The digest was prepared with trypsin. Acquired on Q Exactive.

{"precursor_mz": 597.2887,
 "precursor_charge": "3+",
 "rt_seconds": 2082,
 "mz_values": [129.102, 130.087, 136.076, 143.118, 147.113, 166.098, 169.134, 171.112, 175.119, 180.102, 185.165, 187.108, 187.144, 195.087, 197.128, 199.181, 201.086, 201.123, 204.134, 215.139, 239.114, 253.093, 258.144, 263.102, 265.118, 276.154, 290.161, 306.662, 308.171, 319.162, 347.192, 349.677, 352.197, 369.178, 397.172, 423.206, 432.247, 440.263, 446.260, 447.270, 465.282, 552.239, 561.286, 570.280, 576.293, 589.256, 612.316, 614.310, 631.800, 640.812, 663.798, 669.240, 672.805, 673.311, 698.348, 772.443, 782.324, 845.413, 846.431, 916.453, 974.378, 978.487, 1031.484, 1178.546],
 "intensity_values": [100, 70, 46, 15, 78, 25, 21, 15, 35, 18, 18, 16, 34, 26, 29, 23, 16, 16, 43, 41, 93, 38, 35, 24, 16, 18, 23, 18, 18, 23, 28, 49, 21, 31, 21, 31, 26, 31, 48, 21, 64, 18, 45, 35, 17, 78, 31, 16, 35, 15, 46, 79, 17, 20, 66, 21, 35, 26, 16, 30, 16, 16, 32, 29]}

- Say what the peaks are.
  [(147.11, "y1"), (276.15, "y2"), (347.19, "y3"), (446.26, "y4"), (561.29, "y5"), (698.35, "y6"), (349.68, "y6^2+"), (845.41, "y7"), (916.45, "y8"), (1031.48, "y9"), (1178.55, "y10"), (239.11, "b2"), (352.20, "b3"), (465.28, "b4"), (612.32, "b5"), (306.66, "b5^2+"), (672.81, "b11^2+"), (129.10, "y1-H2O"), (130.09, "y1-NH3"), (258.14, "y2-H2O"), (447.27, "b4-H2O"), (663.80, "b11-H2O^2+"), (143.12, "int. VA-CO"), (171.11, "int. VA"), (187.14, "int. TL-CO"), (197.13, "int. TL-H2O"), (201.09, "int. AE"), (215.14, "int. TL"), (253.09, "int. HD"), (263.10, "int. FD"), (673.31, "b11^2+ 13C")]

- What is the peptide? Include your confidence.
  HTLLM(+15.99)FDAFHDVAEK
P(correct): 99%

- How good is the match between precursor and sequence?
  The deviation from the calculated m/z of 597.2908 is -3.5 ppm.